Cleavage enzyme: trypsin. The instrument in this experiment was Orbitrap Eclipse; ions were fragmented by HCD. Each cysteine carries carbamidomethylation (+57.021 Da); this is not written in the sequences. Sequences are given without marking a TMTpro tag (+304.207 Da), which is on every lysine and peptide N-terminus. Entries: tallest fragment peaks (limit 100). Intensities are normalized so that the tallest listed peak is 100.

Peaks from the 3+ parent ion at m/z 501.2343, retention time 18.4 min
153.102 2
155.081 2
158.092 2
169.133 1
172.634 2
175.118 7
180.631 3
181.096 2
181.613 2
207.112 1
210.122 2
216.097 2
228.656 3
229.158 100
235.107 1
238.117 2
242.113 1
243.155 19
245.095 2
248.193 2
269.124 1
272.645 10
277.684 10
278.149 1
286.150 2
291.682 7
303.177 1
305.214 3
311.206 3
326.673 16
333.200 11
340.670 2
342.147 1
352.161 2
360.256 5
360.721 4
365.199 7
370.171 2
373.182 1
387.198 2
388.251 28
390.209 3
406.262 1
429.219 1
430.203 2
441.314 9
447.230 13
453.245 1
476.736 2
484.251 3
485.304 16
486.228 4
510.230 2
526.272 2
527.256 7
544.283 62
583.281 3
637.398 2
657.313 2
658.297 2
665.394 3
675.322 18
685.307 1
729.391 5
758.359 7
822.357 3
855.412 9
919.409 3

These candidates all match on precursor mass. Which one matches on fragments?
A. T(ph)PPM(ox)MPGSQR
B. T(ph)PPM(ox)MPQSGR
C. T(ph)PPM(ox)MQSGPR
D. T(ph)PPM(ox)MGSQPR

A, which is T(ph)PPM(ox)MPGSQR. Ion types: b and y; matched: 11 for A, 9 for B, 8 for C and 8 for D.

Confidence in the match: very strong, 99%
Assignments: 175.118 -> y1+; 303.177 -> y2+; 390.209 -> y3+; 447.230 -> y4+; 544.283 -> y5+; 272.645 -> y5++; 675.322 -> y6+; 822.357 -> y7+; 919.409 -> y8+; 486.228 -> b1+; 583.281 -> b2+; 158.092 -> y1-NH3+; 286.150 -> y2-NH3+; 373.182 -> y3-NH3+; 429.219 -> y4-H2O+; 430.203 -> y4-NH3+; 526.272 -> y5-H2O+; 527.256 -> y5-NH3+; 657.313 -> y6-H2O+; 658.297 -> y6-NH3+; 758.359 -> y7-CH4SO+; 855.412 -> y8-CH4SO+; 485.304 -> b2-H3PO4+; 729.391 -> b4-H3PO4+; 242.113 -> int. PGS; 342.147 -> int. PPM(ox); 370.171 -> int. PGSQ; 305.214 -> tag ion